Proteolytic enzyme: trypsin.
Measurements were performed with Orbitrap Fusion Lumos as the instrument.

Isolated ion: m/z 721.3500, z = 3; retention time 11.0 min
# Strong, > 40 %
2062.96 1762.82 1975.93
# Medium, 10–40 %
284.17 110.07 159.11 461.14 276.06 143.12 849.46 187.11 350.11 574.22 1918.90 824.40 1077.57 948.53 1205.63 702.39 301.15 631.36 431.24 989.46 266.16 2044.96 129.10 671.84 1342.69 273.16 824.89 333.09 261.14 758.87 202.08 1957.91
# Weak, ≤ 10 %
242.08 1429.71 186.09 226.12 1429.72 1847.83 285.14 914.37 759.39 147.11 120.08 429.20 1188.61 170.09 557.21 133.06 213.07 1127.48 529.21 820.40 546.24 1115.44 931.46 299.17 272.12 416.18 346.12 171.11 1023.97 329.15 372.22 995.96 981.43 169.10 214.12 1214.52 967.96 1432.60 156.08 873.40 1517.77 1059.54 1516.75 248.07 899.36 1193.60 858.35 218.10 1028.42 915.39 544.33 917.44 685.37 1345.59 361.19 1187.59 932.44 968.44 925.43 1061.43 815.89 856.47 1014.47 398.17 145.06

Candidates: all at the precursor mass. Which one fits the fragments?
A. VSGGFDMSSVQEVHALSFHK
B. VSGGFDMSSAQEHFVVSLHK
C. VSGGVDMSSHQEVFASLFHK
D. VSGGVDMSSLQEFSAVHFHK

(C)

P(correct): 0.99
Annotated peaks:
imm. H 110.07
imm. F 120.08
y1-18 129.10
int SG 145.06
y1 147.11
a2 159.11
b2-18 169.10
b2 187.11
int SGG 202.08
int GGV 214.12
b3-18 226.12
y2-18 266.16
int GVD 272.12
a4 273.16
y2 284.17
int FH 285.14
b4 301.15
int GGVD 329.15
y3 431.24
y4 544.33
y5 631.36
y11^2+ 671.84
y6-17 685.37
y6 702.39
y13^2+ 758.87
y14-17^2+ 815.89
y14^2+ 824.40
y7 849.46
y15-17^2+ 873.40
y16^2+ 931.46
y8 948.53
y9 1077.57
y10 1205.63
b12 1214.52
y11 1342.69
y12 1429.72
y13 1516.75
y15 1762.82
y17 1918.90
y18-18 1957.91
y18 1975.93
y19-18 2044.96
y19 2062.96